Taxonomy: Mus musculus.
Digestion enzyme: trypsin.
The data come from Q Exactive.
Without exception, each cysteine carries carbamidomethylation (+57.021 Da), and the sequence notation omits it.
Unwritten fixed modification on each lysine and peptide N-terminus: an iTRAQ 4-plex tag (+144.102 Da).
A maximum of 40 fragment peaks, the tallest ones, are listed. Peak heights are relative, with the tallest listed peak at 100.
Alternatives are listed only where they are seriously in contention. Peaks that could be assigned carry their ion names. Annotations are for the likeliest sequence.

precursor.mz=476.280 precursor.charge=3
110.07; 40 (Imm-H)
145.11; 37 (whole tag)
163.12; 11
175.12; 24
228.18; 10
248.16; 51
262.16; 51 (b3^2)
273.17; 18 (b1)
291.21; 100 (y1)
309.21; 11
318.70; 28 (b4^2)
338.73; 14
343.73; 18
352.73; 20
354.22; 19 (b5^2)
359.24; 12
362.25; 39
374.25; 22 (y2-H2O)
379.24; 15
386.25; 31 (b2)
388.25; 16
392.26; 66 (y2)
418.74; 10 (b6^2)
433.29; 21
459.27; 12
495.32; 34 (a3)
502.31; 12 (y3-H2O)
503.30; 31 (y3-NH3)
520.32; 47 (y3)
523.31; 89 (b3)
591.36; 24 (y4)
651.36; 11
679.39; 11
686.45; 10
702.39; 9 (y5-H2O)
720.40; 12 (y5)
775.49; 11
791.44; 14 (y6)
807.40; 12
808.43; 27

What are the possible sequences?
QLHLAEAQTK, 99%

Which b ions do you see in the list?
b1, b2, b3, b4, b5 and b6.

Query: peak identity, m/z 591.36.
m/z 591.36 = y4; the last 4 residues (AQTK), charge 1+.

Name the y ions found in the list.
y1, y2, y3, y4, y5 and y6.